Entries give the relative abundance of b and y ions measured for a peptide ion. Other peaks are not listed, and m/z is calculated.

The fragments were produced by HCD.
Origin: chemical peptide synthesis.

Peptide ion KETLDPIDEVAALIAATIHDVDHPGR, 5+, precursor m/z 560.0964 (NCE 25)
<peaks>
329.1932, 4.6 <y3>
382.8599, 3.1 <y10(3+)>
398.1908, 1.6 <y7(2+)>
406.5389, 6.1 <y11(3+)>
430.2180, 16.1 <y12(3+)>
456.7373, 7.4 <b8(2+)>
466.2521, 8.0 <y4>
466.7203, 7.3 <y8(2+)>
467.9126, 34.4 <y13(3+)>
472.2766, 5.9 <b4>
505.6073, 35.9 <y14(3+)>
521.2586, 19.1 <b9(2+)>
523.2623, 6.2 <y9(2+)>
529.2864, 36.5 <y15(3+)>
552.9654, 57.4 <y16(3+)>
570.7928, 13.5 <b10(2+)>
573.7861, 17.1 <y10(2+)>
581.2791, 2.4 <y5>
585.9882, 10.9 <y17(3+)>
587.3035, 8.3 <b5>
606.3113, 9.3 <b11(2+)>
609.3047, 33.6 <y11(2+)>
629.0024, 2.6 <y18(3+)>
641.8299, 10.4 <b12(2+)>
644.8233, 100.0 <y12(2+)>
667.3447, 2.2 <y19(3+)>
698.3719, 3.7 <b13(2+)>
701.3653, 67.1 <y13(2+)>
757.9073, 20.7 <y14(2+)>
793.4259, 11.0 <y15(2+)>
795.3744, 3.6 <y7>
828.9445, 16.8 <y16(2+)>
878.4786, 3.1 <y17(2+)>
912.4673, 7.6 <b8>
932.4333, 4.0 <y8>
1041.5099, 29.8 <b9>
1140.5782, 6.1 <b10>
</peaks>

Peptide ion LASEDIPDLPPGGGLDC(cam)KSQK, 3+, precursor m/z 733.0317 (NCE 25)
<peaks>
147.1128, 1.3 <y1>
185.1284, 12.9 <b2>
272.1605, 3.7 <b3>
275.1714, 0.4 <y2>
325.6682, 0.6 <y5(2+)>
362.2034, 1.4 <y3>
401.2031, 2.0 <b4>
496.7451, 0.5 <y9(2+)>
516.2300, 12.9 <b5>
573.7822, 2.7 <y11(2+)>
622.3086, 41.9 <y12(2+)>
629.3141, 10.0 <b6>
650.3290, 2.6 <y5>
678.8506, 9.7 <y13(2+)>
726.3668, 1.6 <b7>
736.3641, 2.3 <y14(2+)>
765.3560, 1.2 <y6>
784.8905, 100.0 <y15(2+)>
841.4326, 8.2 <y16(2+)>
878.4400, 0.6 <y7>
898.9460, 6.5 <y17(2+)>
935.4615, 0.7 <y8>
954.4778, 3.1 <b9>
963.4673, 3.3 <y18(2+)>
992.4830, 1.1 <y9>
1006.9833, 13.6 <y19(2+)>
1042.5018, 3.7 <y20(2+)>
1049.5044, 1.1 <y10>
1146.5571, 5.4 <y11>
1148.5834, 1.1 <b11>
1243.6100, 7.7 <y12>
1568.7737, 0.5 <y15>
</peaks>

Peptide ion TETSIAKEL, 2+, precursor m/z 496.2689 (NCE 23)
<peaks>
132.1019, 7.8 <y1>
231.0975, 70.6 <b2>
261.1445, 3.0 <y2>
330.7000, 0.5 <y6(2+)>
332.1452, 11.7 <b3>
381.2238, 6.1 <y7(2+)>
389.2395, 9.1 <y3>
419.1772, 3.5 <b4>
430.7216, 6.4 <b8(2+)>
445.7451, 1.3 <y8(2+)>
460.2766, 21.2 <y4>
532.2613, 3.2 <b5>
573.3607, 10.9 <y5>
603.2985, 2.7 <b6>
660.3926, 25.0 <y6>
731.3934, 2.8 <b7>
761.4404, 100.0 <y7>
860.4360, 13.3 <b8>
890.4829, 2.9 <y8>
</peaks>

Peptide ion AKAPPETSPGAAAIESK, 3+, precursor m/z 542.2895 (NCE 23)
<peaks>
147.1128, 0.6 <y1>
200.1394, 5.1 <b2>
234.1448, 3.7 <y2>
271.1765, 1.7 <b3>
274.1579, 0.2 <y5(2+)>
297.6659, 1.6 <b6(2+)>
309.6765, 1.4 <y6(2+)>
348.1898, 3.4 <b7(2+)>
363.1874, 2.0 <y3>
368.2292, 1.1 <b4>
391.7058, 4.2 <b8(2+)>
422.2322, 100.0 <y9(2+)>
440.2322, 1.3 <b9(2+)>
465.2820, 0.3 <b5>
465.7482, 10.6 <y10(2+)>
468.7429, 2.3 <b10(2+)>
476.2715, 4.2 <y4>
504.2614, 5.5 <b11(2+)>
516.2720, 1.2 <y11(2+)>
539.7800, 3.8 <b12(2+)>
547.3086, 8.5 <y5>
575.2986, 2.4 <b13(2+)>
594.3246, 5.7 <b6>
618.3457, 10.7 <y6>
629.3197, 2.6 <y13(2+)>
631.8406, 0.6 <b14(2+)>
677.8461, 6.6 <y14(2+)>
689.3828, 4.7 <y7>
695.3723, 8.7 <b7>
696.3619, 2.8 <b15(2+)>
713.3646, 4.2 <y15(2+)>
739.8779, 0.2 <b16(2+)>
746.4043, 13.0 <y8>
782.4043, 28.2 <b8>
843.4570, 35.2 <y9>
930.4891, 3.0 <y10>
936.4785, 1.3 <b10>
1007.5156, 1.4 <b11>
1031.5367, 1.3 <y11>
1149.5898, 0.3 <b13>
1257.6321, 0.3 <y13>
</peaks>

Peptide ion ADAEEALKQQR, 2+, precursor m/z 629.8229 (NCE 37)
<peaks>
175.1190, 27.9 <y1>
187.0713, 61.2 <b2>
258.1085, 48.9 <b3>
303.1775, 18.9 <y2>
336.7112, 5.5 <y5(2+)>
372.2298, 10.1 <y6(2+)>
387.1510, 17.2 <b4>
431.2361, 51.5 <y3>
436.7511, 14.1 <y7(2+)>
501.2724, 13.0 <y8(2+)>
516.1936, 11.0 <b5>
536.7909, 26.8 <y9(2+)>
559.3311, 81.9 <y4>
587.2308, 6.2 <b6>
594.3044, 13.2 <y10(2+)>
672.4152, 69.6 <y5>
743.4523, 100.0 <y6>
872.4948, 86.6 <y7>
956.4683, 2.2 <b9>
1001.5374, 35.6 <y8>
1072.5746, 20.3 <y9>
1187.6014, 3.2 <y10>
</peaks>

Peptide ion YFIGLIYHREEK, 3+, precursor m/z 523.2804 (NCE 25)
<peaks>
147.1128, 0.8 <y1>
276.1554, 1.3 <y2>
311.1390, 19.0 <b2>
349.6826, 0.3 <y5(2+)>
405.1980, 0.2 <y3>
424.2231, 1.3 <b3>
431.2143, 1.4 <y6(2+)>
481.2445, 0.6 <b4>
487.7563, 2.5 <y7(2+)>
544.2984, 3.2 <y8(2+)>
561.2991, 0.9 <y4>
572.8091, 35.4 <y9(2+)>
594.3286, 0.3 <b5>
629.3511, 100.0 <y10(2+)>
646.8430, 0.8 <b10(2+)>
698.3580, 1.5 <y5>
702.8853, 27.9 <y11(2+)>
711.3643, 0.4 <b11(2+)>
861.4213, 2.9 <y6>
870.4760, 0.3 <b7>
974.5054, 0.9 <y7>
1144.6110, 0.4 <y9>
</peaks>

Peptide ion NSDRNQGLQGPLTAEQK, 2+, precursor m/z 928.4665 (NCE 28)
<peaks>
147.1128, 11.4 <y1>
275.1714, 59.1 <y2>
404.2140, 28.2 <y3>
473.2103, 11.3 <b4>
475.2511, 43.2 <y4>
576.2988, 41.7 <y5>
587.2532, 12.5 <b5>
640.8207, 5.0 <b12(2+)>
691.3445, 12.0 <b13(2+)>
715.3118, 25.8 <b6>
726.8631, 4.9 <b14(2+)>
770.4155, 89.3 <y14(2+)>
772.3333, 12.5 <b7>
786.4356, 27.7 <y7>
791.3844, 19.7 <b15(2+)>
827.9290, 12.8 <y15(2+)>
843.4570, 74.9 <y8>
855.4137, 18.6 <b16(2+)>
871.4450, 6.8 <y16(2+)>
885.4173, 47.0 <b8>
971.5156, 23.9 <y9>
1013.4759, 100.0 <b9>
1070.4973, 33.3 <b10>
1141.6212, 16.7 <y11>
1280.6342, 35.1 <b12>
1381.6819, 26.0 <b13>
1383.7227, 4.5 <y13>
1452.7190, 18.9 <b14>
1581.7616, 34.7 <b15>
</peaks>

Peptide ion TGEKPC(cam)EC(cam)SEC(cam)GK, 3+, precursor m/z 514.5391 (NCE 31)
<peaks>
147.1128, 5.1 <y1>
159.0764, 26.5 <b2>
204.1343, 6.2 <y2>
288.1190, 3.4 <b3>
337.1523, 3.3 <b6(2+)>
364.1649, 15.9 <y3>
370.6387, 2.6 <y6(2+)>
401.6736, 4.6 <b7(2+)>
493.2075, 12.8 <y4>
563.7017, 28.9 <y9(2+)>
580.2396, 28.1 <y5>
627.7492, 32.3 <y10(2+)>
673.2974, 5.7 <b6>
692.2705, 24.1 <y11(2+)>
720.7812, 100.0 <y12(2+)>
740.2702, 22.4 <y6>
802.3400, 9.8 <b7>
869.3128, 6.5 <y7>
962.3706, 2.5 <b8>
1029.3434, 3.3 <y8>
1126.3962, 38.1 <y9>
</peaks>